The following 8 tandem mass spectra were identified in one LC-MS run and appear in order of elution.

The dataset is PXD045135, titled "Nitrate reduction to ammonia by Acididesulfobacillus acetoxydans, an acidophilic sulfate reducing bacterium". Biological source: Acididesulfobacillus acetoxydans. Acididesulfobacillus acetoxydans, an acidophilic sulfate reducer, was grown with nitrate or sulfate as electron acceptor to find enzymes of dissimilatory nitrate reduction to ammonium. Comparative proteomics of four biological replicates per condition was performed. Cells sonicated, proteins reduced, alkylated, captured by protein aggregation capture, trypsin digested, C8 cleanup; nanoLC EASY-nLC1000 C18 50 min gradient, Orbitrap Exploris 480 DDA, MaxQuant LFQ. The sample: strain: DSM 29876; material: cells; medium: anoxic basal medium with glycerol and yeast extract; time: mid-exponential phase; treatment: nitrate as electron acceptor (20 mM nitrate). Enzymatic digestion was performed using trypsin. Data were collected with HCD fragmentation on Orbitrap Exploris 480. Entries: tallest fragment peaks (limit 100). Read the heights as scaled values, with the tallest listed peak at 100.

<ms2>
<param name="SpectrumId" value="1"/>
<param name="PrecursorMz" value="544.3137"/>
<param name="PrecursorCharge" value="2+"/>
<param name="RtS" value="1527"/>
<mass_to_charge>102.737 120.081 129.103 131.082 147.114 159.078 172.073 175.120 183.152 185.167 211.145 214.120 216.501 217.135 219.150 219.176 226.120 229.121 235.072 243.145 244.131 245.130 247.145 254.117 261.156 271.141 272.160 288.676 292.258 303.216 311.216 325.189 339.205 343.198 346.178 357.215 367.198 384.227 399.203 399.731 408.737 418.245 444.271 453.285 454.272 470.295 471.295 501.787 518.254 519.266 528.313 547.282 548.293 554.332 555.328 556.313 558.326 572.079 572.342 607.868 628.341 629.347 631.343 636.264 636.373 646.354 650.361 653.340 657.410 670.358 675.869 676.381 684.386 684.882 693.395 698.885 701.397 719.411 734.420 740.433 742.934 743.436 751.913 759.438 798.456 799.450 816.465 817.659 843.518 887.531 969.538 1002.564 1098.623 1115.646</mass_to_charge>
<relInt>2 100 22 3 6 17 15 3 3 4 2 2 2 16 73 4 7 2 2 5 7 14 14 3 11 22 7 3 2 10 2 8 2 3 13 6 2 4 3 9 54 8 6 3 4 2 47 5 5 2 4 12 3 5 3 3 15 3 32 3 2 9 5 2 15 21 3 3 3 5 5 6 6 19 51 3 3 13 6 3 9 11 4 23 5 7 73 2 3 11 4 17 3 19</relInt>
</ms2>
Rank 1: TGIPFTPLNK (secure, 99%)
Elemental formula: C51H82N12O14
Precursor error: +5.1 ppm
Neutral mass: 1086.613 Da
Stretches of unproven order: T1-G2, P7-L8
Fragment matches: {"y1": 147.114, "y2": 261.156, "y4": 471.295, "y5": 572.342, "y6": 719.411, "y7": 816.465, "y7²⁺": 408.737, "b2": 159.078, "b3": 272.160, "y1-H2O": 129.103, "y2-H2O": 243.145, "y2-NH3": 244.131, "y3-NH3": 357.215, "y4-H2O": 453.285, "y4-NH3": 454.272, "y5-H2O": 554.332, "y6-H2O": 701.397, "y7-H2O": 798.456, "y7-H2O²⁺": 399.731, "y9-NH3": 969.538, "a2": 131.082, "int IP-CO": 183.152, "int IP": 211.145, "int PF-CO": 217.135, "int PF": 245.130, "int PLN": 325.189, "int PFT": 346.178, "int PFTPL": 556.313, "int PFTPLN": 670.358, "imm. F": 120.081}
Apparently also in the isolation window: FVNGVLDKLVEDRK/3 at m/z 544.65, with b2 247.145, y2 303.216, y3 418.245, y4 547.282, y5 646.354, y6 759.438, y7 887.531, y8 1002.564, y9 1115.646

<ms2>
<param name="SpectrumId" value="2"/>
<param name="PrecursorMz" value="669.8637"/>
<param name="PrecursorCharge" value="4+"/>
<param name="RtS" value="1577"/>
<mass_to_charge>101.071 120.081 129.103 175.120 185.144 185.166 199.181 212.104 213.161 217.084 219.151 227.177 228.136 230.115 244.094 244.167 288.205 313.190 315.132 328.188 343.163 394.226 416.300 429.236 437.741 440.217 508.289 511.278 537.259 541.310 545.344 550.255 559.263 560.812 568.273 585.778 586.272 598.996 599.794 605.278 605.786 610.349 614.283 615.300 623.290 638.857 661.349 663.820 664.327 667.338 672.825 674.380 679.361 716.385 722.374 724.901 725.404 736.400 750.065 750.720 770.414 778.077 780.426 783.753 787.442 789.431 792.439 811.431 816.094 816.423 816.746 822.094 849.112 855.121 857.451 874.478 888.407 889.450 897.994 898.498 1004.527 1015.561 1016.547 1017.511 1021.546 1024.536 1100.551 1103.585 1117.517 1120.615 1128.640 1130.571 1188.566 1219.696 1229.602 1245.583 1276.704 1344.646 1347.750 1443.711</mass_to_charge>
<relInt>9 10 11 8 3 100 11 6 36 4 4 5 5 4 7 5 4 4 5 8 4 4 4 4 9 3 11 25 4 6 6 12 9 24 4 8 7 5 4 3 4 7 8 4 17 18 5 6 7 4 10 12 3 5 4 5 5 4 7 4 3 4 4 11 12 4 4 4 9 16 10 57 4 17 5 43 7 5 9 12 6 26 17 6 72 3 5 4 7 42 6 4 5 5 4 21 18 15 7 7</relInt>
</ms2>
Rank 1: IVDTTLRDGEQTAGVVFSNQEKLR (probable, 90%)
Elemental formula: C114H190N34O40
Precursor error: +14.1 ppm
Neutral mass: 2675.426 Da
Stretches of unproven order: L6-E10, N19-Q20
Fragment matches: {"y1": 175.120, "y2": 288.205, "y3": 416.300, "y4": 545.344, "y6": 787.442, "y6²⁺": 394.226, "y7": 874.478, "y7²⁺": 437.741, "y8": 1021.546, "y8²⁺": 511.278, "y9": 1120.615, "y9²⁺": 560.812, "y10": 1219.696, "y10²⁺": 610.349, "y11": 1276.704, "y11²⁺": 638.857, "y12": 1347.750, "y12²⁺": 674.380, "y13²⁺": 724.901, "y19³⁺": 716.385, "y20³⁺": 750.065, "y21³⁺": 783.753, "y22³⁺": 822.094, "y23³⁺": 855.121, "b2": 213.161, "b3": 328.188, "b4": 429.236, "b10": 1100.551, "y6-NH3": 770.414, "y7-NH3": 857.451, "y8-NH3": 1004.527, "y9-NH3": 1103.585, "y14-NH3²⁺": 780.426, "a2": 185.166, "int QT-H2O": 212.104, "int DT": 217.084, "int AGV": 228.136, "int QT": 230.115, "int GEQ": 315.132, "imm. Q": 101.071, "imm. F": 120.081, "y13²⁺ M+1": 725.404}

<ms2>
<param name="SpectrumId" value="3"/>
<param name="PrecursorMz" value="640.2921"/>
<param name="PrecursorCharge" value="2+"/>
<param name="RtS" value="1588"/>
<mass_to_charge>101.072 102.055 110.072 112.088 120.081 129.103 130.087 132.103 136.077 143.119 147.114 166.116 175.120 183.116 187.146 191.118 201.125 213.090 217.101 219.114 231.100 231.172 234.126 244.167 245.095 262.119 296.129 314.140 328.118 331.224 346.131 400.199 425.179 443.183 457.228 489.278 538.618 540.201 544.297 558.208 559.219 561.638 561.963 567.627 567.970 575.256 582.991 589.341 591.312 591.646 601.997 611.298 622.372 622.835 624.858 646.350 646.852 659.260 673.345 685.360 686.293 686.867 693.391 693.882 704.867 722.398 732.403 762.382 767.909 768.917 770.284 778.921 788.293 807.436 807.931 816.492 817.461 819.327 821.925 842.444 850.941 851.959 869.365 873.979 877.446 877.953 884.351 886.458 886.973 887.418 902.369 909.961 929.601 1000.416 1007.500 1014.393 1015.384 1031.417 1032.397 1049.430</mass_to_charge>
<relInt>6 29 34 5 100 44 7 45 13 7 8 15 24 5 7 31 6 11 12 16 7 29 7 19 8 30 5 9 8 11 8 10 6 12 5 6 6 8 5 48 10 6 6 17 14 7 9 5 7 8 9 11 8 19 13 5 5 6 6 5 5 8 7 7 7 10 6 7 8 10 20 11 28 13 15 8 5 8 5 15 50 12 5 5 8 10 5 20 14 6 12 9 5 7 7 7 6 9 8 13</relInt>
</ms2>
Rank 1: FNPDTEDTEVI (secure, 99%)
Elemental formula: C55H82N12O23
Precursor error: +6.3 ppm
Neutral mass: 1278.570 Da
Stretches of unproven order: F1-N2, P3-T5, E6-D7, T8-E9
Fragment matches: {"y1": 132.103, "y2": 231.172, "b2": 262.119, "b5": 575.256, "b7": 819.327, "b9": 1049.430, "b2-NH3": 245.095, "b6-H2O": 686.293, "b8-H2O": 902.369, "b9-H2O": 1031.417, "b9-NH3": 1032.397, "a2": 234.126, "imm. E": 102.055, "imm. F": 120.081}

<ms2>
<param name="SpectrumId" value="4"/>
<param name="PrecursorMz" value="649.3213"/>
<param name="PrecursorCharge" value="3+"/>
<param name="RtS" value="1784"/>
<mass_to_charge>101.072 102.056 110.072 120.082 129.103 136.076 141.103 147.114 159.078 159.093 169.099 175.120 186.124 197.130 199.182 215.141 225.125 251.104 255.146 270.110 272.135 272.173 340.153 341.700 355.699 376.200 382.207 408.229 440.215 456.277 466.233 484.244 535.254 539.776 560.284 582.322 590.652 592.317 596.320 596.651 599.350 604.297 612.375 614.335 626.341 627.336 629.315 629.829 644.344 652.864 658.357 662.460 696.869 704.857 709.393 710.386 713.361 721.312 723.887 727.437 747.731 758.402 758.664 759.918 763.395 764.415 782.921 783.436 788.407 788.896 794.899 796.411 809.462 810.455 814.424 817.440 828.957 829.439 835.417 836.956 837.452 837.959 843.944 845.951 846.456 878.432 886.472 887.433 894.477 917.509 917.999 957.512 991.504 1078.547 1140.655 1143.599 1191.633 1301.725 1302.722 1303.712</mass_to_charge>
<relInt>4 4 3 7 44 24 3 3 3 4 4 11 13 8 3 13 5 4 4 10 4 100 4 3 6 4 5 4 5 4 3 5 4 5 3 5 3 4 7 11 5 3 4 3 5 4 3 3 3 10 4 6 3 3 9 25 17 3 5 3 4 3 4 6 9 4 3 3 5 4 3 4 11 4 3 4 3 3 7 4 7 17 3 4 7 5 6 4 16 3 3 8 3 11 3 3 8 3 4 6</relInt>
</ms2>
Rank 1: EIDYPANWAEVYGKYK (secure, 99%)
Elemental formula: C92H128N20O27
Precursor error: +8.4 ppm
Neutral mass: 1944.942 Da
Stretches of unproven order: E1-D3, P5-A6, E10-V11, Y12-Y15
Fragment matches: {"y1": 147.114, "y5": 658.357, "y7": 886.472, "y8": 957.512, "y9": 1143.599, "y10²⁺": 629.315, "y12²⁺": 713.361, "y13²⁺": 794.899, "y1-H2O": 129.103, "y12-NH3²⁺": 704.857, "b2-H2O": 225.125, "b3-H2O": 340.153, "a1": 102.056, "a2": 215.141, "imm. Y": 136.076, "imm. W": 159.093}
Apparently also in the isolation window: AGLKPDQVPGDTLLLSLDHHISNR/4 at m/z 649.86, with y1 175.120, y5 626.341, b7 710.386, y6 763.395, b8 809.462, y7 878.432, y9 1078.547, y10 1191.633

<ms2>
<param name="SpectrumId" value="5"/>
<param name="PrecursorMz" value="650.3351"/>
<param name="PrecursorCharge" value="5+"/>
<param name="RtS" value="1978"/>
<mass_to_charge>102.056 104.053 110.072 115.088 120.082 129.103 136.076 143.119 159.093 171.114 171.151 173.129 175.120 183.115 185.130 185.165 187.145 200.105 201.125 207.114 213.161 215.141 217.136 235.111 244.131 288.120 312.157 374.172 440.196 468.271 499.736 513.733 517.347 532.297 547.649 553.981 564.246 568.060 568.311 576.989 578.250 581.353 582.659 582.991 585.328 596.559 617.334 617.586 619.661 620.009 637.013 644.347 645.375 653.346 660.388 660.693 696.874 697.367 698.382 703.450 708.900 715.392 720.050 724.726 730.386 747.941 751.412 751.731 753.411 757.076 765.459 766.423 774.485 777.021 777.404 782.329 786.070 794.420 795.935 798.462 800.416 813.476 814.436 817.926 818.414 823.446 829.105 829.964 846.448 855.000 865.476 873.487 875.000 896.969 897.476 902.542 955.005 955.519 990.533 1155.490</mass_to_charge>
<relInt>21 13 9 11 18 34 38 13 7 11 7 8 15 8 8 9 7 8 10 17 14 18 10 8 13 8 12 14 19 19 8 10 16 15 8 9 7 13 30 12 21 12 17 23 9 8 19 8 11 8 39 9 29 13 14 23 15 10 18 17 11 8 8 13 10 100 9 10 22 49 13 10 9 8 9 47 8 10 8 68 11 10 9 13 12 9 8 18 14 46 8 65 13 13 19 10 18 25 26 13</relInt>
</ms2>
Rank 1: AQMHQGEPFELAYSEIQRETGAASVTLKR (secure, 99%)
Elemental formula: C140H223N41O46S
Precursor error: +9.2 ppm
Neutral mass: 3246.639 Da
Stretches of unproven order: A1-Q2, M3-E7, E15-I16, Q17-T20, G21-A22, S24-V25, T26-K28
Fragment matches: {"y1": 175.120, "y4": 517.347, "y6": 703.450, "y7": 774.485, "y9": 902.542, "y13²⁺": 708.900, "y15²⁺": 829.964, "y16²⁺": 873.487, "y16³⁺": 582.659, "y17²⁺": 955.005, "y17³⁺": 637.013, "y18²⁺": 990.533, "y18³⁺": 660.693, "y19³⁺": 698.382, "b2": 200.105, "b7": 782.329, "b8²⁺": 440.196, "b9²⁺": 513.733, "b10": 1155.490, "b10²⁺": 578.250, "int ETG": 288.120, "int EPF": 374.172, "imm. E": 102.056, "imm. M": 104.053, "imm. H": 110.072, "imm. F": 120.082, "imm. Y": 136.076, "y16³⁺ M+1": 582.991}

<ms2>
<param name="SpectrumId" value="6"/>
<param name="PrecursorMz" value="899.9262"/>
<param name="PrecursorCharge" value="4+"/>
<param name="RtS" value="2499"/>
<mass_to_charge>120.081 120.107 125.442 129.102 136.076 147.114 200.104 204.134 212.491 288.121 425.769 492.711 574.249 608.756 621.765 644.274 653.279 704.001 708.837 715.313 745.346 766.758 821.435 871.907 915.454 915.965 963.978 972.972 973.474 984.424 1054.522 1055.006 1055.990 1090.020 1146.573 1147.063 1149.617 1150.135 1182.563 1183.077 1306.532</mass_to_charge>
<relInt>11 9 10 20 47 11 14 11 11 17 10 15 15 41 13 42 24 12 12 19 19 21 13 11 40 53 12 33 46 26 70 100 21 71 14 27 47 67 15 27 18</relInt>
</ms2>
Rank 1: AQYHQSPGDYSALAYDGMNLMAHALKQAGSTDGK (probable, 90%)
Elemental formula: C154H234N44O52S2
Precursor error: +8.2 ppm
Neutral mass: 3595.676 Da
Stretches of unproven order: A1-Q2, Y3-S6, P7-D9, S11-A12, G17-M18, N19-D32
Fragment matches: {"y1": 147.114, "y2": 204.134, "y16²⁺": 821.435, "y18²⁺": 915.454, "y19²⁺": 972.972, "y20²⁺": 1054.522, "y21²⁺": 1090.020, "y22²⁺": 1146.573, "b2": 200.104, "b6": 715.313, "b9": 984.424, "b9²⁺": 492.711, "b10²⁺": 574.249, "b12²⁺": 653.279, "b14²⁺": 745.346, "y1-H2O": 129.102, "y19-H2O²⁺": 963.978, "b11-H2O²⁺": 608.756, "b12-H2O²⁺": 644.274, "imm. Y": 136.076, "y19²⁺ M+1": 973.474}

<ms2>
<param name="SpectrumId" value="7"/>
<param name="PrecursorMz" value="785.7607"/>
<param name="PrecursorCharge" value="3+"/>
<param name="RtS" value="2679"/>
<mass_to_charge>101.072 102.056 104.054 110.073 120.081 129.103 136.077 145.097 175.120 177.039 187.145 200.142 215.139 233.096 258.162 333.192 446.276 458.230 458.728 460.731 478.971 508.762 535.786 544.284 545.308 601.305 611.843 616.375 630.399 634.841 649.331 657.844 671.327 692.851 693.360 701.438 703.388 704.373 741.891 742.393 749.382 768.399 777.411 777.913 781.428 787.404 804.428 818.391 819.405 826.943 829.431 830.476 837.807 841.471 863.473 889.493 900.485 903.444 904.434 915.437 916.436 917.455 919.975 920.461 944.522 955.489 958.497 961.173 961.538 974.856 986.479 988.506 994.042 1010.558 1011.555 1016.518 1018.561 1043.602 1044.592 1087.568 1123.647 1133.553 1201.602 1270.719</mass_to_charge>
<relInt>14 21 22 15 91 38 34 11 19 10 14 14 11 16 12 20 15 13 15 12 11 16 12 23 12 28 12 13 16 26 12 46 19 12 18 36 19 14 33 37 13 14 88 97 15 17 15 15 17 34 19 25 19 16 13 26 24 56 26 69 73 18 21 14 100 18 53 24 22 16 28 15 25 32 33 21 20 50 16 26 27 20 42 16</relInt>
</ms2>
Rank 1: TLLNPKDEVIVFAPFFGEYR (secure, 99%)
Elemental formula: C113H167N25O30
Precursor error: +12.4 ppm
Neutral mass: 2354.260 Da
Stretches of unproven order: T1-L2, L3-D7, E8-V9, F16-Y19
Fragment matches: {"y1": 175.120, "y5": 671.327, "y6": 818.391, "y7": 915.437, "y7²⁺": 458.230, "y8": 986.479, "y9": 1133.553, "y13²⁺": 787.404, "b2": 215.139, "b9": 1010.558, "b10": 1123.647, "a2": 187.145, "imm. E": 102.056, "imm. F": 120.081, "imm. Y": 136.077, "y7 M+1": 916.436, "b9 M+1": 1011.555}
Apparently also in the isolation window: RTPGFTGADLANLVNEAALLSAR/3 at m/z 786.43, with y3 333.192, y4 446.276, y6 630.399, y7 701.438, y8 830.476, b9 903.444, y9 944.522, b10 1016.518, b11 1087.568, b12 1201.602, y12 1270.719

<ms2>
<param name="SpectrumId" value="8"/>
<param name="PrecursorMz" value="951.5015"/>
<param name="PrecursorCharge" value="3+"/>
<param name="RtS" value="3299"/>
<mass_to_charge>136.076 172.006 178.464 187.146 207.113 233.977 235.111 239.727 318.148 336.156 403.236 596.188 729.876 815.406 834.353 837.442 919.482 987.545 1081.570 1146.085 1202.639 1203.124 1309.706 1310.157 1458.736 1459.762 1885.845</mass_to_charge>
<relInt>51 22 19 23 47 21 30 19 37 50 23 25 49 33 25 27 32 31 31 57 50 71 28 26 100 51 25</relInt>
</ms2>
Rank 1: YATLIEDFLNTLPWQKNVLAESMR (probable, 90%)
Elemental formula: C130H202N32O38S
Precursor error: +8.7 ppm
Neutral mass: 2851.483 Da
Stretches of unproven order: Y1-A2, D7-L12, P13-K16, N17-R24
Fragment matches: {"y8": 919.482, "y12": 1458.736, "y12²⁺": 729.876, "y18²⁺": 1081.570, "y19²⁺": 1146.085, "y20²⁺": 1202.639, "y22²⁺": 1309.706, "b2": 235.111, "b3": 336.156, "b3-H2O": 318.148, "a2": 207.113, "imm. Y": 136.076}